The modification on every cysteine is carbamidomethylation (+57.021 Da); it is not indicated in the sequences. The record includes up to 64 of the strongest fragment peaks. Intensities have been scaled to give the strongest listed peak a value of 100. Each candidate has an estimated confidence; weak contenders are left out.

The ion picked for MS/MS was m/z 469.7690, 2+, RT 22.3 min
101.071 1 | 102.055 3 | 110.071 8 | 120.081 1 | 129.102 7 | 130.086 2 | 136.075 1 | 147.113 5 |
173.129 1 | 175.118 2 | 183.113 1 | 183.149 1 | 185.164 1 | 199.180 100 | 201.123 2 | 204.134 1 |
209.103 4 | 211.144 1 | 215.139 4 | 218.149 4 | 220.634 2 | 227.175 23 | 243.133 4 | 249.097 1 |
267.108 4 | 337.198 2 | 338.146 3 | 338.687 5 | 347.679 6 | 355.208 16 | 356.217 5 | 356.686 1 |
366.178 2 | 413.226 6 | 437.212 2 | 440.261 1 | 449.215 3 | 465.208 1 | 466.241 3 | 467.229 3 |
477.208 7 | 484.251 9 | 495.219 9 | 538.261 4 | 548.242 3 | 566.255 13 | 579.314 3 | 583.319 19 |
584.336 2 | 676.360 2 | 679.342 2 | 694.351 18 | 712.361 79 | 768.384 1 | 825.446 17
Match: LIEVEHAK
ID confidence: 99%
Modified residues: none; Formula: C42H71N11O13; Theoretical neutral mass: 937.5233 Da; Intensity explained: 86%; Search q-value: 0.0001; Observed mass: 937.523 Da; Order not fixed by the main ion series: none
Marked peaks: 199.180 = a2, 712.361 = y6, 227.175 = b2, 583.319 = y5, 694.351 = y6-H2O, 825.446 = y7, 355.208 = y3, 484.251 = y4, 495.219 = internal EVEH, 110.071 = imm H, 129.102 = y1-H2O, 347.679 = y6-H2O^2, 413.226 = y7^2, 147.113 = y1, 356.217 = b3, 243.133 = internal IE, 209.103 = internal HA, 218.149 = y2, 267.108 = internal EH, 215.139 = internal IE-CO, 466.241 = y4-H2O, 467.229 = y4-NH3, 338.146 = internal EHA, 102.055 = imm E, 130.086 = y1-NH3, 437.212 = internal VEHA, 366.178 = internal VEH, 337.198 = y3-H2O, 201.123 = y2-NH3, 249.097 = internal EH-H2O, 356.686 = y6^2

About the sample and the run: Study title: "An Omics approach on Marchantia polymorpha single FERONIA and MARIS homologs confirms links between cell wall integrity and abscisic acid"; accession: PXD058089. The sample was taken from Marchantia polymorpha. Conditions of this sample: run type: fraction series; material: thallus with rhizoids; pooled conditions: Tak-1, Tak-2, Mpfer-1, Mpmri-1; extract: strong cation exchange fractionation; fraction: SCX fraction 7. Digested with trypsin. Fragmentation: HCD; instrument: Q Exactive Plus.